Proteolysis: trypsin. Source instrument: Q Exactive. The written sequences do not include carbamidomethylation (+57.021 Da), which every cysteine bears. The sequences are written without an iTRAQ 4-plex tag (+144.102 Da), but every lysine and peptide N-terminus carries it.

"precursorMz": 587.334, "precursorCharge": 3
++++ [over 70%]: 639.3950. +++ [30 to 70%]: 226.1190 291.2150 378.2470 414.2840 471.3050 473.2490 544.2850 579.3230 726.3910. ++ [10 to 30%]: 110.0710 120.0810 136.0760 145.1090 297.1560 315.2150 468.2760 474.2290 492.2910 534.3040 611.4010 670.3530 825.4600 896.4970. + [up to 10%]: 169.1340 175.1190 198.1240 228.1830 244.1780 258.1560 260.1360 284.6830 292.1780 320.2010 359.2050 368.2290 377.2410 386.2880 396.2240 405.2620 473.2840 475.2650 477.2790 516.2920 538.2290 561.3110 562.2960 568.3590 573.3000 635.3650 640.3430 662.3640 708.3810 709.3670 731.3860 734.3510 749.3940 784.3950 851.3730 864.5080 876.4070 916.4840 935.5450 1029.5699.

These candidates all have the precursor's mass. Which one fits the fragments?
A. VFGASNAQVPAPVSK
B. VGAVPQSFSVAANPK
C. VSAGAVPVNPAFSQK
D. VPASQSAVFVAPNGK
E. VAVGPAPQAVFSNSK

E.

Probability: 0.99
Marked peaks:
ion	m/z
y1 +K	291.2150
y2 +S	378.2470
y3 +N	492.2910
y4 +S	579.3230
y5 +F	726.3910
y6 +V	825.4600
y7 +A	896.4970
y9^2 +PQ	561.3110
b1 +V	244.1780
b2 +A	315.2150
b3 +V	414.2840
b4 +G	471.3050
b5 +P	568.3590
b6 +A	639.3950
b8 +PQ	864.5080
b9 +A	935.5450
y3-NH3	475.2650
y4-NH3	562.2960
y5-H2O	708.3810
y5-NH3	709.3670
a3	386.2880
a6	611.4010
int PQ-CO	198.1240
int PQ	226.1190
int APQ	297.1560
int PQAV	396.2240
imm F	120.0810
whole tag	145.1090